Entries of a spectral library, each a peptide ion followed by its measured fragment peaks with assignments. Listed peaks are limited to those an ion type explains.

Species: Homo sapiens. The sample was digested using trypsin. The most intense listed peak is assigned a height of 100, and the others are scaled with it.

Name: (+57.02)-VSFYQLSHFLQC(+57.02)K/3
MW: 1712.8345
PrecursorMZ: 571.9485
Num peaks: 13
307.140 33 y2
398.167 26 internal SFY
485.249 21 internal LSHF
516.763 24 y8++
548.284 46 y4
554.255 20 b4
662.329 23 y10++
735.868 81 y11++
779.374 53 y12++
832.413 86 y6
919.440 100 y7
1032.524 43 y8
1160.588 22 y9
Match probability: 85%

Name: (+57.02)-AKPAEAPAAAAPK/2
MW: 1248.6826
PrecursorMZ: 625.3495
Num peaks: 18
244.164 2 y2
257.159 12 b2
298.142 2 internal PAE
386.243 2 y4
397.211 1 b8++
457.279 2 y5
497.272 9 y11++
537.262 1 b5-NH3
552.311 2 y12-H2O++
561.320 2 y12++
561.820 2 y12++ isotope
608.307 4 b6-NH3
696.401 5 y8
722.384 1 b7
825.449 4 y9
993.539 100 y11
1006.528 1 b11
1007.537 1 b11 isotope
Match probability: 85%